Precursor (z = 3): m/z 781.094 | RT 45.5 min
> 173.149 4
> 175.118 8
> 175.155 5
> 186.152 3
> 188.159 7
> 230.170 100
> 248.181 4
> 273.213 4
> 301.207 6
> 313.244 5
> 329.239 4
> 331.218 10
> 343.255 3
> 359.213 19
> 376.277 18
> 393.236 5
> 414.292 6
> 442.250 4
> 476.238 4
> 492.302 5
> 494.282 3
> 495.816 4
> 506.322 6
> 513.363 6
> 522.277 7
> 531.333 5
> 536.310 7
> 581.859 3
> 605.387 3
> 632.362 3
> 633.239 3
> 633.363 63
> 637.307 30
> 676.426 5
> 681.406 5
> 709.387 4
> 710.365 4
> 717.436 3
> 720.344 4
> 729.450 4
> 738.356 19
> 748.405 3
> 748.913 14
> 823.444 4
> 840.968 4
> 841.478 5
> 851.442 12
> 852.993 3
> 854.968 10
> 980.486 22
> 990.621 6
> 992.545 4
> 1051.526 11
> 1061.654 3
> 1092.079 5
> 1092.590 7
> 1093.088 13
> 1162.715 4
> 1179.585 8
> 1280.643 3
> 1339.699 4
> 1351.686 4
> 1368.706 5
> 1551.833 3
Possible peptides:
- (+229.16)-EYDTLEAQTAK(+229.16)PC(+57.02)K(+229.16) (0.99)
PTMs: a TMT 6/10/11-plex tag on the N-terminus, a TMT 6/10/11-plex tag on K11, carbamidomethylation on C13 and a TMT 6/10/11-plex tag on K14
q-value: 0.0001
Protein: Ceramide synthase 1 (Cers1, P27545)
Residues: 322-335
Taxon: Mus musculus
Order taken from the database: none
Explained peaks: tag ion (230.170), y3 (633.363), b3 (637.307), b6 (980.486), b1 (359.213), b4 (738.356), y1 (376.277), b5 (851.442), b7 (1051.526), a1 (331.218), b11++ (854.968), b8 (1179.585), y2 (536.310), b2 (522.277), y4 (990.621), y5++ (531.333), y8++ (681.406), y6 (1162.715), b10 (1351.686), a5 (823.444), y4++ (495.816), b4-H2O (720.344), a4 (710.365), y6++ (581.859), b9 (1280.643), y5 (1061.654), a2 (494.282), y11++ (852.993)

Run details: The study covers Homo sapiens and Mus musculus. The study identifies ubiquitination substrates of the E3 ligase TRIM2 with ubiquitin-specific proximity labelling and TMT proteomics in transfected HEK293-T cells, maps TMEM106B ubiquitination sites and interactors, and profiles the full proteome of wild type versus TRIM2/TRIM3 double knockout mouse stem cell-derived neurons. Peptides were produced with trypsin as the protease. Fragmentation type: HCD.